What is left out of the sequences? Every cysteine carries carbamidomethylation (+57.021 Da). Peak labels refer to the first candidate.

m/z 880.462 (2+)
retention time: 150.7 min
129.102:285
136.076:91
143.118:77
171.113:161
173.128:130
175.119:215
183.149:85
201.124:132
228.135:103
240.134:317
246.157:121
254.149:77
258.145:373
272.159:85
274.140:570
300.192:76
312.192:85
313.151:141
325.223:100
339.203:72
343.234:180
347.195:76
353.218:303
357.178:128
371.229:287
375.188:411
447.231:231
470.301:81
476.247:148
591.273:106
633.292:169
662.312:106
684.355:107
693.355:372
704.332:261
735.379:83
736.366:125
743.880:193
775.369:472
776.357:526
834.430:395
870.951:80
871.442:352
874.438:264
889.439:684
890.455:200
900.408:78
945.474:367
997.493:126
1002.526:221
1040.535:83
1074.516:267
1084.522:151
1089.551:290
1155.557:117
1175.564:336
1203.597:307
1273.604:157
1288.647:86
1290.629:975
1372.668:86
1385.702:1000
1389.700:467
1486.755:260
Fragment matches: 175.119 = y(1) +R, 447.231 = y(4) +SQG, 633.292 = y(6) +AD, 704.332 = y(7) +A, 775.369 = y(8) +A, 874.438 = y(9) +V, 945.474 = y(10) +A, 1074.516 = y(11) +E, 1175.564 = y(12) +T, 1288.647 = y(13) +L, 1385.702 = y(14) +P, 693.355 = y(14)(2+), 1486.755 = y(15) +T, 743.880 = y(15)(2+), 684.355 = y(14)-H2O(2+), 871.442 = precursor-H2O(2+), 312.192 = internal TPL
Proposed peptide: MK(me)TPLTEAVAAADSQGR (0.85)
Mods: methylation on K2
Chemical formula: C73H126N22O26S
Monoisotopic mass: 1758.8934 Da
Explained intensity: 34%
Bond coverage: 12 of 16
Observed mass: 1758.909 Da

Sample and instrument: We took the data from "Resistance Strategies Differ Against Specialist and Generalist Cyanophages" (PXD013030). Sample conditions: organism: Synechococcus; treatment: cyanophage infection. Enzyme: trypsin. How were the spectra acquired? On Q Exactive, using HCD.